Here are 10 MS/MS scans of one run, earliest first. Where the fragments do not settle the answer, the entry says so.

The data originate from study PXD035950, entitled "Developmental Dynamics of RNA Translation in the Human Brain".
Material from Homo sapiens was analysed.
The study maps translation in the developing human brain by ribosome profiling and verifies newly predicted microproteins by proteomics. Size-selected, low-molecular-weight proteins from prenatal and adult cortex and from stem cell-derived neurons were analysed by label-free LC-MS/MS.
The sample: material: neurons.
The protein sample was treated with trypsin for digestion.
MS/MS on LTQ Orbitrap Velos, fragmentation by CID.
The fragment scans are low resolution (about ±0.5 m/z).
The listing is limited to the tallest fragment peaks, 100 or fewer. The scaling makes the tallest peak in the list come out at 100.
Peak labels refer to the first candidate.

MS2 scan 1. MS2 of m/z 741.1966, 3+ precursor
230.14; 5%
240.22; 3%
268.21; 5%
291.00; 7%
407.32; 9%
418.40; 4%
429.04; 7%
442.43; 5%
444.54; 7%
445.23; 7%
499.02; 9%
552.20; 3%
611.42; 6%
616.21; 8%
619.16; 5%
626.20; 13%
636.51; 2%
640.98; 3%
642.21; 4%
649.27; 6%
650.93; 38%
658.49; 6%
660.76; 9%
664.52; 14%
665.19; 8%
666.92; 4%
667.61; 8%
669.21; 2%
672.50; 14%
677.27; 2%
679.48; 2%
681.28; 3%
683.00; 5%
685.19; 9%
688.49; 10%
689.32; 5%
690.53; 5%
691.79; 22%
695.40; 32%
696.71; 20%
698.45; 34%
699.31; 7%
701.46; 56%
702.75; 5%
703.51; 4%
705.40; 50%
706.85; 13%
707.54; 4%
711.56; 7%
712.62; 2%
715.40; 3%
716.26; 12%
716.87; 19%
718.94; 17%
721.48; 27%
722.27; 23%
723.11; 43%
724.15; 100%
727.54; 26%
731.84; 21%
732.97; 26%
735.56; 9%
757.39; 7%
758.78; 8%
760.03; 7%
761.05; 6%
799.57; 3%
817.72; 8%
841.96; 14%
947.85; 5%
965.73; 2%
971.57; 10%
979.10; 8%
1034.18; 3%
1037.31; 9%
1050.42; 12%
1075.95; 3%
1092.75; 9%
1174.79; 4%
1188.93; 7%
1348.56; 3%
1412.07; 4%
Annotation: no assignments
Assignment: unassigned

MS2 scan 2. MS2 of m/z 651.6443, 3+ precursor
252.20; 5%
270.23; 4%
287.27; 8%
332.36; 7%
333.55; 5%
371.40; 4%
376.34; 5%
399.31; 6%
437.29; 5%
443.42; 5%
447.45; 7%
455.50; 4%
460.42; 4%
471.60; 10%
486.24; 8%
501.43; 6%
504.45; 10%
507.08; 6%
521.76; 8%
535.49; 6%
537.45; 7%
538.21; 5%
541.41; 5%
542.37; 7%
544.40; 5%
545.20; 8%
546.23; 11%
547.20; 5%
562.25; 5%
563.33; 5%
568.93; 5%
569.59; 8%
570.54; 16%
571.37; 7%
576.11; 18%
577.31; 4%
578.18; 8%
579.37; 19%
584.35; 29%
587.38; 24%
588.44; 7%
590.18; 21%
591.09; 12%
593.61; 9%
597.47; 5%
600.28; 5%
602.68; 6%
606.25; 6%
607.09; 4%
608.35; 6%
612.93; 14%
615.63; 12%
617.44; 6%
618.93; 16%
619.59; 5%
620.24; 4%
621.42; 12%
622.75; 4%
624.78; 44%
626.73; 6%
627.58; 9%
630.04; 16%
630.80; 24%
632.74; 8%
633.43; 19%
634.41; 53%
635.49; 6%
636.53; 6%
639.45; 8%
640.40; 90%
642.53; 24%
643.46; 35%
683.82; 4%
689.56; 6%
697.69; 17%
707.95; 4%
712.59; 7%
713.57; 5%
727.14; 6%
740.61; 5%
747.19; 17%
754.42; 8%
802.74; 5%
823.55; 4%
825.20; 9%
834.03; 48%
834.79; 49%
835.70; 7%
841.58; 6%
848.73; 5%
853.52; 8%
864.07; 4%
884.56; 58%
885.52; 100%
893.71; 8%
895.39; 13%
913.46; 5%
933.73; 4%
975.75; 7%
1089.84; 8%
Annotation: b3 at 287.27, b9-H2O++ at 521.76, y5 at 576.11, y10++ at 579.37, y15+++ at 590.18, b11++ or y16+++ at 632.74, y12++ at 697.69, y13++ at 747.19, y14++ at 834.03, y15++ at 884.56
Assignment: GQTC(pam)VVHYTGM(ox)LEDGKK, 99%

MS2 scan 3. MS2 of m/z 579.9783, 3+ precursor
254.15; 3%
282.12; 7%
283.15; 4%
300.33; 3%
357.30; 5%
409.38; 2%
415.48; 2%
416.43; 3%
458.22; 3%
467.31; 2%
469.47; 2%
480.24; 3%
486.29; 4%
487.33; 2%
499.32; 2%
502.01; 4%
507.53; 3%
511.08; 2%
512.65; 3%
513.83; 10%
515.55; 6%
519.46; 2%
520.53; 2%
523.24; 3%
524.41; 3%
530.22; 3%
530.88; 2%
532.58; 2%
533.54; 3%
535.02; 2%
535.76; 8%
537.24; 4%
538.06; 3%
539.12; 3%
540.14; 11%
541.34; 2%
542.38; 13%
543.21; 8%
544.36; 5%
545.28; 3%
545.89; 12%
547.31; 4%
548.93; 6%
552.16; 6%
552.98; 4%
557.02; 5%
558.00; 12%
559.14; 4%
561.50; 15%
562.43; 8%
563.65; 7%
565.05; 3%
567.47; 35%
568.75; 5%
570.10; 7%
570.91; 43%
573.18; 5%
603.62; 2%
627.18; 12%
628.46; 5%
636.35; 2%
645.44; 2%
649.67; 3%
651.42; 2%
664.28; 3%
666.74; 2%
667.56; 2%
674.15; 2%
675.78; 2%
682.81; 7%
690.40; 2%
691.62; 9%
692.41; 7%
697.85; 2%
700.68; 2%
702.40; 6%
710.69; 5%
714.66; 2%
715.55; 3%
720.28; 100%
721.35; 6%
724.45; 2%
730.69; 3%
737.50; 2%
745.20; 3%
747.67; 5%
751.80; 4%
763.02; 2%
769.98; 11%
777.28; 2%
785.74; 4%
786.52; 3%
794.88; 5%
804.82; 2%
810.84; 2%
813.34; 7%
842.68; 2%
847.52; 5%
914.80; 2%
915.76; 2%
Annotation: b5 at 486.29, y10++ at 540.14, y15+++ at 542.38, b11++ at 561.50, y11++ at 627.18, y12++ at 691.62, y13++ at 720.28
Assignment: (ac)-ASVGEC(pam)PAPVPVKDKK, 70% or something unlisted, 30%

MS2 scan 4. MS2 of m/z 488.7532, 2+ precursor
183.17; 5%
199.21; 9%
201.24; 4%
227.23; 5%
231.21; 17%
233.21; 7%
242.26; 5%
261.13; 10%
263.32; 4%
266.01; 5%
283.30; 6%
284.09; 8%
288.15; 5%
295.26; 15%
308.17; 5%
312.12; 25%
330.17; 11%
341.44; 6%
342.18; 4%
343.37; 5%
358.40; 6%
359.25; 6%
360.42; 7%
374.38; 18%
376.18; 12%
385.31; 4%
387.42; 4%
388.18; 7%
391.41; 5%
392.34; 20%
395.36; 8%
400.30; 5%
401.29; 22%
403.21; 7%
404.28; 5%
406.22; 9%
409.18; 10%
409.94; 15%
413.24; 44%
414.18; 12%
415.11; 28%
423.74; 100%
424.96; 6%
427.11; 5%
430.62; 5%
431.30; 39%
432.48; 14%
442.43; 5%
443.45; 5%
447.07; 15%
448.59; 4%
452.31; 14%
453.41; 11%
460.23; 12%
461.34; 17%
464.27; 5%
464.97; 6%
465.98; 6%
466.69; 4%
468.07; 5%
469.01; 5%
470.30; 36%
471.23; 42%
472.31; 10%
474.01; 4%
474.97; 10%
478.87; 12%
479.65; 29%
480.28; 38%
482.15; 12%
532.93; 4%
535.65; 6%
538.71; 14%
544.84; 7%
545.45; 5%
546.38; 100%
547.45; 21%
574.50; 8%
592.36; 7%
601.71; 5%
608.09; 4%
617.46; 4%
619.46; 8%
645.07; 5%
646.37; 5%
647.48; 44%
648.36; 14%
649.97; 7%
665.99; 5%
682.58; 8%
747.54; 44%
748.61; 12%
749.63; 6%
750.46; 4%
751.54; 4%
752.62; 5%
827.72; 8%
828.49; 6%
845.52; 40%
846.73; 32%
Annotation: b2-H2O at 199.21, y2 at 295.26, b3 at 330.17, y3-H2O at 374.38, y3 at 392.34, b4 at 431.30, b4 13C at 432.48, b5-H2O at 470.30, y5 at 546.38, y5 13C at 547.45, y6 at 647.48, y6 13C at 648.36, b7 at 682.58, b8 at 845.52
Assignment: ESLTGPPYL, 95%

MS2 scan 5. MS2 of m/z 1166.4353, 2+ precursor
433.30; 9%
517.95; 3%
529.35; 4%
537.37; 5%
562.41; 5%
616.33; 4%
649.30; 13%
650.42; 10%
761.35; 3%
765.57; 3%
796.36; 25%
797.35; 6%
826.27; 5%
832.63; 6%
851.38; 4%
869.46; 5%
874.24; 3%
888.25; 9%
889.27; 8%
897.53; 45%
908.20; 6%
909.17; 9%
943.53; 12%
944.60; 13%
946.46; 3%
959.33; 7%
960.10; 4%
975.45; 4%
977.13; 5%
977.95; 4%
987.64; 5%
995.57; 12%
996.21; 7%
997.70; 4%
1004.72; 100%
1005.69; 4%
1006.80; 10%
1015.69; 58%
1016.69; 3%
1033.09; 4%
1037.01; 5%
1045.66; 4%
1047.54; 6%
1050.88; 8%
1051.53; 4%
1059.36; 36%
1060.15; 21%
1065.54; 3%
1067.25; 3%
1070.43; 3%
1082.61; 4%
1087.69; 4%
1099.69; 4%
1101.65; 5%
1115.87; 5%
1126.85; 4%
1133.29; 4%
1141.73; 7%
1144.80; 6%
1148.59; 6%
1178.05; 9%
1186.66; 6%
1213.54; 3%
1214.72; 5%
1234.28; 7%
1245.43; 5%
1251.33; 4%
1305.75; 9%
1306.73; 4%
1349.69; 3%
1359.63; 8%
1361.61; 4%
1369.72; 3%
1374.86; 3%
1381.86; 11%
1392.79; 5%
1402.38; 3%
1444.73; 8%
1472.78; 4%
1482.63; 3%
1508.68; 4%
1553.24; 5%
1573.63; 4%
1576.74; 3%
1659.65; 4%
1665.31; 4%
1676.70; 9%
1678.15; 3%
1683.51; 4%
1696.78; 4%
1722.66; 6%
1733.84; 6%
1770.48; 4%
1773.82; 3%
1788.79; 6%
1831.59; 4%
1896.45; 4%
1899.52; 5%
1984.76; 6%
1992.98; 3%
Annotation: no assignments
Assignment: not identified

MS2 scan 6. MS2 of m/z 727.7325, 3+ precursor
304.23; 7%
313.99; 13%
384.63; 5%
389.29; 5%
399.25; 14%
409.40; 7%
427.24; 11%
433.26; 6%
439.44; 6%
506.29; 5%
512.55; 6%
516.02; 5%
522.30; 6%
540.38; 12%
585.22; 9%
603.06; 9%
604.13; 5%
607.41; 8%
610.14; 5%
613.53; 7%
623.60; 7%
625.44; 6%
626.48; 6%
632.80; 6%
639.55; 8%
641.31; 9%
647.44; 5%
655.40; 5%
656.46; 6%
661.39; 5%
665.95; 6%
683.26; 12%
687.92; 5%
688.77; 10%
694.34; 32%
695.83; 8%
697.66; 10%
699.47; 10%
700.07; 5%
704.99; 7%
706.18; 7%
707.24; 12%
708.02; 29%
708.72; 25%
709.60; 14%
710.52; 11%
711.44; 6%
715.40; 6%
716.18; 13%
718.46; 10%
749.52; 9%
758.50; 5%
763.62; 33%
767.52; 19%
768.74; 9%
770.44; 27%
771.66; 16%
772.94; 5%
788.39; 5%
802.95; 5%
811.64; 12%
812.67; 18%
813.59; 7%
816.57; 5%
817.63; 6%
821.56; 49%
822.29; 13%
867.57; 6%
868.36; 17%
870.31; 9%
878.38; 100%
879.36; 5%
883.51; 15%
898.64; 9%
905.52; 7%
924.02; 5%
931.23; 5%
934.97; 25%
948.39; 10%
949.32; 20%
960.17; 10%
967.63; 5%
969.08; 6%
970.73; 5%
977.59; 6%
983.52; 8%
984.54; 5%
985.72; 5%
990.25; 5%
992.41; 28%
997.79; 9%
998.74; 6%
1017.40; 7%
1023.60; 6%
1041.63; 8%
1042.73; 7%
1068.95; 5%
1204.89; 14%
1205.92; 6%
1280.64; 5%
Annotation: b5-NH3 at 522.30, b6 at 626.48, y6 at 641.31, b13++ at 697.66, b7 at 763.62, y7 at 788.39, y15++ at 821.56, y16++ at 878.38
Assignment: IIAQLSHSFADIPFQAGLPR, 99%

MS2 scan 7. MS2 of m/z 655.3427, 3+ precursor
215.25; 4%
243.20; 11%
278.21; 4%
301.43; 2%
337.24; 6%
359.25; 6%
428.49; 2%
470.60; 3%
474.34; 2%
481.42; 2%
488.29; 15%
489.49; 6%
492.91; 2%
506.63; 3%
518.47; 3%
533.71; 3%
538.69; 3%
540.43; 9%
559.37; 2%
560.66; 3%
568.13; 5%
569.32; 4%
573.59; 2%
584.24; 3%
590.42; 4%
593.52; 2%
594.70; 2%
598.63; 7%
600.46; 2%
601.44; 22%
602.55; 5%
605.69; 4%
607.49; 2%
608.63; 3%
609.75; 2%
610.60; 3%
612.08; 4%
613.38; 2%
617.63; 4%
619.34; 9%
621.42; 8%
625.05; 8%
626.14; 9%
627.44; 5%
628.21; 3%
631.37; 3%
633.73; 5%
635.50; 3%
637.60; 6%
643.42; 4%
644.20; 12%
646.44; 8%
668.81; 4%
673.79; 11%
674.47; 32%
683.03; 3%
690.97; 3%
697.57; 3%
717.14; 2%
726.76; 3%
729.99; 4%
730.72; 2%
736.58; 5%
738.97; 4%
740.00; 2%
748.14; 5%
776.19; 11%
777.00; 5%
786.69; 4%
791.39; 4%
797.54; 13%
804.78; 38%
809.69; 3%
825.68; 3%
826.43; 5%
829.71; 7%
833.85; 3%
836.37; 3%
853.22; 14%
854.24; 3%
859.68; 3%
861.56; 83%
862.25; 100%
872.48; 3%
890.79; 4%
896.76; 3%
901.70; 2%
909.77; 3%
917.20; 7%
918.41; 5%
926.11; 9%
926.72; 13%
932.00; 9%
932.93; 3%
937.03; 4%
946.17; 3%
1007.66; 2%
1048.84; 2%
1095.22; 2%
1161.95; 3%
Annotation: b2 at 243.20, y3 at 359.25, y4 at 488.29, y4 13C at 489.49, y5 at 601.44, y5 13C at 602.55, b11++ at 626.14, y13++ at 776.19, y14++ at 804.78, y15++ at 861.56, y16++ at 926.11
Assignment: LENGGFPYEKDLIEAIR, 99%

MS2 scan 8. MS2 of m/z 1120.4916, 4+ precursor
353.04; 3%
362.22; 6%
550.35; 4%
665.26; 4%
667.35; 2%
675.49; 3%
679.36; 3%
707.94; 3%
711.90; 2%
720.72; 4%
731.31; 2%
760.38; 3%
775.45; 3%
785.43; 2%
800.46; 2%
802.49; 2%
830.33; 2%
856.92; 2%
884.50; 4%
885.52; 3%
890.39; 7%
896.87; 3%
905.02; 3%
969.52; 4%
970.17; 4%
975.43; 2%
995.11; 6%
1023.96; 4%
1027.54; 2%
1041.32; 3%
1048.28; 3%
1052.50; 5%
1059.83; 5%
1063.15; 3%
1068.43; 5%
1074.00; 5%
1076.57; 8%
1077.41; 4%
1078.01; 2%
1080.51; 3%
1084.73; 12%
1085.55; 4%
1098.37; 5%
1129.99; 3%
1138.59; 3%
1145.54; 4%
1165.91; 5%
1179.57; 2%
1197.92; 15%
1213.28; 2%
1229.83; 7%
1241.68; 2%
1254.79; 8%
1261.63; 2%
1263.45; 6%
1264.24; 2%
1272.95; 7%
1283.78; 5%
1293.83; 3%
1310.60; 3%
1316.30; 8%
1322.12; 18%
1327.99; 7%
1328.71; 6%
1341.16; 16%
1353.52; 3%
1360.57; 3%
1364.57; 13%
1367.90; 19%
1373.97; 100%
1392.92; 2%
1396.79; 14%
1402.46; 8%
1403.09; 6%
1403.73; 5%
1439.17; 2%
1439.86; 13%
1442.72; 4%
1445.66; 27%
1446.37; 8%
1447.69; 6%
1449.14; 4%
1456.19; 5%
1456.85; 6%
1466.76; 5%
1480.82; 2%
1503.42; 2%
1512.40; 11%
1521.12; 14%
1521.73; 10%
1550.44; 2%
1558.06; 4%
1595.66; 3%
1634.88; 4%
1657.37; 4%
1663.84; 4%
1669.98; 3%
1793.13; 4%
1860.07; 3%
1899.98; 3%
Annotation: y3 at 362.22, y6 at 665.26, y7-H2O at 775.45, b8 at 884.50, y8 at 890.39, y9 at 1027.54, y23++ at 1310.60, b38+++ at 1402.46, y13 or y25-H2O++ at 1439.86, b26++ at 1456.19, b27++ at 1521.12, b17 at 1860.07
Assignment: SFRPLLGLPDADDDAFEEYSADVEEEEPEADHPQM(ox)GVSQQ, 90%

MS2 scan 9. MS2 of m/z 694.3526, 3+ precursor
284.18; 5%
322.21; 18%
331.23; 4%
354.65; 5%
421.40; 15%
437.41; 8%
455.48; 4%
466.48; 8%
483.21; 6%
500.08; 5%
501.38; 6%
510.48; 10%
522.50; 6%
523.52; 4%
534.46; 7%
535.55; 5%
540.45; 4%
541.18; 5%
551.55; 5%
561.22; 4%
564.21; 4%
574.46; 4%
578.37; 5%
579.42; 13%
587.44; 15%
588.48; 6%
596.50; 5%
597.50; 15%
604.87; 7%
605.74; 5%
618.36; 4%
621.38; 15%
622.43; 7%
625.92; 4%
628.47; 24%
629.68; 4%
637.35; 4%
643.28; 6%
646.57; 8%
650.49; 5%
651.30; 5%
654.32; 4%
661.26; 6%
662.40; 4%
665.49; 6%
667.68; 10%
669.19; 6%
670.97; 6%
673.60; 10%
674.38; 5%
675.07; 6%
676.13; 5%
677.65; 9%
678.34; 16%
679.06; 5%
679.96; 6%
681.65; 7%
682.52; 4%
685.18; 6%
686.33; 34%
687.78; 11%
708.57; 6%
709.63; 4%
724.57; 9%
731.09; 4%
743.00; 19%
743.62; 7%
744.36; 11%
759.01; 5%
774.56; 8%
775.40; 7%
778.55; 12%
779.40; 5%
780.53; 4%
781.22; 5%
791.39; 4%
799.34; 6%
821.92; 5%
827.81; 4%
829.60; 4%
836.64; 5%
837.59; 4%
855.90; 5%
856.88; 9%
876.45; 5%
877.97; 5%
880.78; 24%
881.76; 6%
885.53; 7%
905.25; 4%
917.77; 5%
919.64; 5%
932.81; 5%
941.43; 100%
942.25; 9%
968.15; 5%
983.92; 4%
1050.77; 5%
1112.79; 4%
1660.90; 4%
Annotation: y2 at 322.21, y3 at 421.40, b8++ at 437.41, b5-H2O at 466.48, y4 at 534.46, y8++ at 540.45, b6-H2O at 579.42, b6 at 597.50, y9++ at 604.87, y10-H2O++ at 677.65, y10++ at 686.33, b12++ at 687.78, y5 at 708.57, y11++ at 743.00, y6 at 836.64, y13++ at 856.88, b15++ at 880.78, y15++ at 941.43, b14 at 1660.90
Assignment: SLPADILYEDQQC(pam)LVFR, 99%

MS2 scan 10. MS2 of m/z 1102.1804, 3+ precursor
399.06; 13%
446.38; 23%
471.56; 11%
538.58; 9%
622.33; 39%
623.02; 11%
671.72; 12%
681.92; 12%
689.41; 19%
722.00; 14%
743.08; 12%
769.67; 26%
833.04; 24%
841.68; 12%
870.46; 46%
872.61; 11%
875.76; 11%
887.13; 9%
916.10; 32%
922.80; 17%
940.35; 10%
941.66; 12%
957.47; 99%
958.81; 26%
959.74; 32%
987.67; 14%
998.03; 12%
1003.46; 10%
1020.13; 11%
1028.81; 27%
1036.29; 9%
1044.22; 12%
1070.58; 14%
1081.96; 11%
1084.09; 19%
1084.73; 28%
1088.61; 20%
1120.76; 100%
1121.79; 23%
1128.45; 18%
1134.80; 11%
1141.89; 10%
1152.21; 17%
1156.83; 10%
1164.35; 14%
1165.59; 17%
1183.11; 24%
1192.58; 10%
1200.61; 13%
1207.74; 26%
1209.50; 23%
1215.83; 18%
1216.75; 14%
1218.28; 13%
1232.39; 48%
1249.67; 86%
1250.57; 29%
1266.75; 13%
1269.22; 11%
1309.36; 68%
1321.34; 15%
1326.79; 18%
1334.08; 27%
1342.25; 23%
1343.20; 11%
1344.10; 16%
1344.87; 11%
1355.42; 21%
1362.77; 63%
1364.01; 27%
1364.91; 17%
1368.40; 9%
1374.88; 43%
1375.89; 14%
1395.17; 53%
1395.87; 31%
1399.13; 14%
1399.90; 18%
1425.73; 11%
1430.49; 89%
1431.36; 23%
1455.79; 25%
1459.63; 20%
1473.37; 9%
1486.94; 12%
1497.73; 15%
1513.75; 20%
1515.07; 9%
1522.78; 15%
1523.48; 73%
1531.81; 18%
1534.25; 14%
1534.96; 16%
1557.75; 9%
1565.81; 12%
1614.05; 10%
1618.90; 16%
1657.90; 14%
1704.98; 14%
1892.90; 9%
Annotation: b4 at 446.38, y4 at 622.33, b7 at 689.41, y5 at 769.67, y6 at 870.46, b17++ at 887.13, y7 at 957.47, b10 at 1003.46, b20++ at 1028.81, y8 at 1120.76, y8 13C at 1121.79, y20++ at 1215.83, b23++ at 1218.28, y9 at 1249.67, y9 13C at 1250.57, b25++ at 1342.25, y23++ at 1344.10, y10 at 1362.77, b13 at 1374.88, b13 13C at 1375.89, b26++ at 1399.13, y25++ at 1430.49, y27++ at 1522.78, b28++ at 1565.81, b16 at 1657.90, y14 at 1704.98
Assignment: M(ox)IGQATAADQEKNPEGDGLLEYSTFNFWR, 99%